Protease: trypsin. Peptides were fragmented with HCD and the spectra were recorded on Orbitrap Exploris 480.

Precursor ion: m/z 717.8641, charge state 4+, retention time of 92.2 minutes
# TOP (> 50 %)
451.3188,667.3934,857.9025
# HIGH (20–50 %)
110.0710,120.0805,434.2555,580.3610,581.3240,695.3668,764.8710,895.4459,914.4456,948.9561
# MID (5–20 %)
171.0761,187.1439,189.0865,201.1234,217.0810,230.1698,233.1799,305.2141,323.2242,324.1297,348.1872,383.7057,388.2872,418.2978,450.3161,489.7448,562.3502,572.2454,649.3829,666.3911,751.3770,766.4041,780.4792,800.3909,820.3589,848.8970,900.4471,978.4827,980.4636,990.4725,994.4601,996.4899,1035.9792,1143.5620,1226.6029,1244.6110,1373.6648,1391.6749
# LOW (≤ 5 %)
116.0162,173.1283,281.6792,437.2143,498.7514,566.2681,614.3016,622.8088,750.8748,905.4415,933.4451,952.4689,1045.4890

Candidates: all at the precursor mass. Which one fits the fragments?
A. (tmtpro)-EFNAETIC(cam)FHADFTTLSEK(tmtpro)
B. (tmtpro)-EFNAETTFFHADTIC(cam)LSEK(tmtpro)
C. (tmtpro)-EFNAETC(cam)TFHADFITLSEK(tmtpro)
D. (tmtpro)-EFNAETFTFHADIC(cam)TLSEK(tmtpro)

(tmtpro)-EFNAETFTFHADIC(cam)TLSEK(tmtpro), candidate D. Per candidate, the matched b and y ions number 11 for A, 15 for B, 11 for C and 18 for D.

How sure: high, 99%
What each peak is: 667.3934 = y3, 857.9025 = b12++, 451.3188 = y1, 580.3610 = y2, 120.0805 = imm. F, 695.3668 = b3, 110.0710 = imm. H, 914.4456 = b13++, 581.3240 = b2, 434.2555 = b1, 764.8710 = b10++, 895.4459 = b5, 766.4041 = b4, 305.2141 = cleaved tag, 1035.9792 = b15-H2O++, 189.0865 = internal-SE-CO, 1391.6749 = b9, 800.3909 = b11++, 994.4601 = b14++, 562.3502 = y2-H2O, 1244.6110 = b8, 996.4899 = b6, 848.8970 = b12-H2O++, 978.4827 = b6-H2O, 217.0810 = internal-SE, 649.3829 = y3-H2O, 780.4792 = y4, 324.1297 = internal-HAD, 1373.6648 = b9-H2O, 1143.5620 = b7, 201.1234 = internal-LS, 1226.6029 = b8-H2O, 173.1283 = internal-LS-CO, 281.6792 = y2-H2O++, 905.4415 = b13-H2O++, 437.2143 = internal-HADI